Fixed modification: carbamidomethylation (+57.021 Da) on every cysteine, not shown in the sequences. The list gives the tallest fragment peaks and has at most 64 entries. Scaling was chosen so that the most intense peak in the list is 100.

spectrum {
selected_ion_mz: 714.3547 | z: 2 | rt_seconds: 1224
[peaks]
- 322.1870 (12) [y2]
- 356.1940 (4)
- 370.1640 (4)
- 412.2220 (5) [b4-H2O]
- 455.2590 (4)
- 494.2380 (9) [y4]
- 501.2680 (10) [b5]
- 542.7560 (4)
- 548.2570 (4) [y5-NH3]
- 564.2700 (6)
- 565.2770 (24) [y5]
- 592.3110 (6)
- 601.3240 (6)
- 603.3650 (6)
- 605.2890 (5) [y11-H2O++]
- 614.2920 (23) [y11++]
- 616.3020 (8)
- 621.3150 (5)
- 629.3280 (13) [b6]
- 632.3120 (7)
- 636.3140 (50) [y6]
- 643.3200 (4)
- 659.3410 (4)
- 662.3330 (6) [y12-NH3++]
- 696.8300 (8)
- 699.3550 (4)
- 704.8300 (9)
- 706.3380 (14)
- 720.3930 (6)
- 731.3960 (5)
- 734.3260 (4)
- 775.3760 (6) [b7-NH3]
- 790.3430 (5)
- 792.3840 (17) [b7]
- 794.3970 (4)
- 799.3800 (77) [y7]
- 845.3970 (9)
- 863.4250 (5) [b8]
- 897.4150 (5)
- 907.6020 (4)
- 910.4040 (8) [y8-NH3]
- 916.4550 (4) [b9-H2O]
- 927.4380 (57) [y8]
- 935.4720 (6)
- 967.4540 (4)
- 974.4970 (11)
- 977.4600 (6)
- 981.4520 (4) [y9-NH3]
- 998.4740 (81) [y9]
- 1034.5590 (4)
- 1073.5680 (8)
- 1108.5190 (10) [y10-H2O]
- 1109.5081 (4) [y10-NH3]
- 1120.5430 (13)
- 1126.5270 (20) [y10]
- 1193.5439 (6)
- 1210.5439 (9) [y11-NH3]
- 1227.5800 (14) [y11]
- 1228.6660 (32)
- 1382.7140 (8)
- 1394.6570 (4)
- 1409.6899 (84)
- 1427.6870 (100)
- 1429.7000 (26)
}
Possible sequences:
* SLTQAQYAAGDFR, confident, 99%
Calculated mass: 1426.6841 Da | Precursor mass error: +7.5 ppm | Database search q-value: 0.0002 | Peptide ends: one end was not made by the enzyme | Stretches of unproven order: S1-L2, G10-D11, F12-R13

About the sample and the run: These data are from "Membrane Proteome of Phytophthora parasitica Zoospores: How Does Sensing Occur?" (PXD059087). The origin of the sample is Phytophthora nicotianae. The sample: material: zoospore flagella membrane fraction; time: zoospore stage; medium: V8 liquid medium, then 2% water agar for 7 days, zoospores released in water; extract: membrane-enriched (Mem-PER), SDS-PAGE gel band in-gel tryptic digest. Digestion: trypsin. Mass spectrometer used: timsTOF Pro.